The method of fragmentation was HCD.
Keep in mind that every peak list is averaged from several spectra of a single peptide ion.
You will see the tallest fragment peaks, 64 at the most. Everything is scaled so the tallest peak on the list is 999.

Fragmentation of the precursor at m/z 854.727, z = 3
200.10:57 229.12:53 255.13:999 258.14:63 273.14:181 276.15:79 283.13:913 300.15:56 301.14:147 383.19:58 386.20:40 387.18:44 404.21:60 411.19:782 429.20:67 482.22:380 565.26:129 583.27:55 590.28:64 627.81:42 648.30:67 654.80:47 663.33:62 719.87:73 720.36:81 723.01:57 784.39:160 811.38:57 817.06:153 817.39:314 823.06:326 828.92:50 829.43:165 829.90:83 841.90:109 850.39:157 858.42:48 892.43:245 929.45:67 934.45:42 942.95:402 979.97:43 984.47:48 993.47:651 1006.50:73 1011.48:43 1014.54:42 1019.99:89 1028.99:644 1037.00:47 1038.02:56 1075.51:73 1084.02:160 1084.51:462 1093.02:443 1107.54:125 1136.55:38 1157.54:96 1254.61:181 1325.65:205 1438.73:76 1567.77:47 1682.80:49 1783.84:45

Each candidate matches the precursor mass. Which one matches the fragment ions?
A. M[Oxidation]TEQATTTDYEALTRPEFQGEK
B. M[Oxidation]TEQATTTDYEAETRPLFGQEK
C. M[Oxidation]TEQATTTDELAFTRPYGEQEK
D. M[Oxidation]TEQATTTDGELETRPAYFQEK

Candidate C. Matched b and y ions: 12 for A, 13 for B, 23 for C and 13 for D.

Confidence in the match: very high
Peaks accounted for: [(276.15, "y2"), (404.21, "y3"), (590.28, "y5"), (850.39, "y7"), (1006.50, "y8"), (1107.54, "y9"), (1254.61, "y10"), (627.81, "y10++"), (1325.65, "y11"), (663.33, "y11++"), (1438.73, "y12"), (719.87, "y12++"), (1567.77, "y13"), (784.39, "y13++"), (1682.80, "y14"), (841.90, "y14++"), (1783.84, "y15"), (892.43, "y15++"), (942.95, "y16++"), (993.47, "y17++"), (1028.99, "y18++"), (1093.02, "y19++"), (1157.54, "y20++"), (258.14, "y2-H2O"), (386.20, "y3-H2O"), (387.18, "y3-NH3"), (984.47, "y17-H2O++"), (1019.99, "y18-H2O++"), (1084.02, "y19-H2O++"), (1084.51, "y19-NH3++"), (200.10, "QA internal"), (429.20, "DELA internal"), (720.36, "y12++ M+1")]